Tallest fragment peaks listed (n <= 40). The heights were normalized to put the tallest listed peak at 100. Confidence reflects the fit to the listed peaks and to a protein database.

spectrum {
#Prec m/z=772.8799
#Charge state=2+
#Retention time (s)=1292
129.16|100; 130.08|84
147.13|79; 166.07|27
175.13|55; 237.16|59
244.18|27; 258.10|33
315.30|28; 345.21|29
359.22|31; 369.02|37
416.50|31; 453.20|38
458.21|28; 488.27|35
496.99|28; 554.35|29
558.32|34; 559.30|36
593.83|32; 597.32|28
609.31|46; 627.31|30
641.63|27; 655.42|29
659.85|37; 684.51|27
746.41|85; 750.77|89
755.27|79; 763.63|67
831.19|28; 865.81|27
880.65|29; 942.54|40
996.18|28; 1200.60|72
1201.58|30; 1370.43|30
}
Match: TSRPEIDEEELAR, probability 99%
Modified residues: none
Elemental formula: C63H105N19O26
From protein: AP-3 complex subunit delta-1 (XELAEV_18009859mg, A0A974DT47)
Species: Xenopus laevis
Precursor neutral mass: 1543.745 Da
Residues the ladder does not order: T1-R3, P4-I6, L11-A12
Marked peaks: 175.13 -> y1, 345.21 -> b3, 359.22 -> y3, 488.27 -> y4, 554.35 -> b5-NH3, 593.83 -> b10++, 684.51 -> b6, 746.41 -> y6, 763.63 -> precursor-H2O++, 1200.60 -> y10, 1201.58 -> y10 isotope

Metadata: The sample derives from Xenopus laevis. Conditions of this sample: material: egg extract; extract: biotinylated H3.3 N-terminal tail peptide pull-down, streptavidin beads. Protein digestion was performed with trypsin. Run on Orbitrap Fusion, fragmented with HCD. Fragment m/z values are accurate only to about 0.5.